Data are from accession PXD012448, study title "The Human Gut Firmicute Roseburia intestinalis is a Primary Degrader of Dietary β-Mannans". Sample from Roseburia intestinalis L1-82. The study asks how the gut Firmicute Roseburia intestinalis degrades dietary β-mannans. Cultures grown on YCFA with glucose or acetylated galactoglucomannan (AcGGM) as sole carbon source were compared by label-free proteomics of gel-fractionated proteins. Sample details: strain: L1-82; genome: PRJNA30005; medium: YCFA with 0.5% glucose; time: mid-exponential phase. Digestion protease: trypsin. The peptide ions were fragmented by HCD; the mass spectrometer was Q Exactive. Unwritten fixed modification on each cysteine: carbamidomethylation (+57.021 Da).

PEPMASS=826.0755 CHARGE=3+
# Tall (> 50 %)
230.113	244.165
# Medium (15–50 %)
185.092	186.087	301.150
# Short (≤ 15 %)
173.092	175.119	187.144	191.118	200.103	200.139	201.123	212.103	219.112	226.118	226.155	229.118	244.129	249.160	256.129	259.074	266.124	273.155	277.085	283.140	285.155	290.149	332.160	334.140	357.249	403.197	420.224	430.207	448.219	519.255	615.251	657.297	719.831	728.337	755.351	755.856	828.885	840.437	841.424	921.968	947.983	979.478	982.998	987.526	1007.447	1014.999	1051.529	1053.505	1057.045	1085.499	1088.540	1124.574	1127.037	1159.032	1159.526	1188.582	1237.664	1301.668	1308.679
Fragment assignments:
mz,ion
186.087,internal AN
191.118,internal AF-CO
200.103,internal GAA
212.103,b3-H2O
219.112,internal AF
226.155,y2-H2O
230.113,b3
244.165,y2
266.124,internal GAH
273.155,a4
283.140,b4-H2O
290.149,internal AAF
301.150,b4
334.140,internal FAD
357.249,y3
420.224,a5
430.207,b5-H2O
448.219,b5
519.255,b6
840.437,y16 2+
921.968,y17 2+
979.478,y18 2+
982.998,y19-CH4SO 2+
987.526,y10-CH4SO
1014.999,y19 2+
1051.529,y10
1088.540,y20 2+
1188.582,y11
1237.664,y12-CH4SO
1301.668,y12
Sequences that fit:
1. TGAAFADYGAHIIHGAANAM[Oxidation]YLPK (fairly confident, 90%)
Molecular formula: C112H166N30O32S; Theoretical neutral mass: 2475.2005 Da; Mass error: +1.7 ppm; Explained intensity: 62%; Cleavages seen: 11 of 23; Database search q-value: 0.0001; Neutral mass: 2475.205 Da